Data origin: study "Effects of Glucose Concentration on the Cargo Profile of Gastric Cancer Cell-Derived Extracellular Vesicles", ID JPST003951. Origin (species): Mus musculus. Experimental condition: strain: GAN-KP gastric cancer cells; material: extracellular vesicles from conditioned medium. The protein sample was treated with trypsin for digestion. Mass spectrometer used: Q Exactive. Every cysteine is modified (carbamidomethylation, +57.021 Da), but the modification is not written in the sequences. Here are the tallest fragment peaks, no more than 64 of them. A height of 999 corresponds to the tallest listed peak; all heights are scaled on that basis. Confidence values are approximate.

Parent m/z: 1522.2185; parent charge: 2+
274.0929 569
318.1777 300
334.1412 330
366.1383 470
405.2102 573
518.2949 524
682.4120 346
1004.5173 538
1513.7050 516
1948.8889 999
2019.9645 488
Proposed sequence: TYSIGVCTAAAGLGQEGCKDGGVCLLSGNK
How sure: tentative, 60%
Precursor neutral mass: 3042.422 Da
Fragment ions: y3 (318.1777), b3-H2O (334.1412), y4 (405.2102), y5 (518.2949), y10 (1004.5173), parent-NH3^2 (1513.7050), y20 (2019.9645)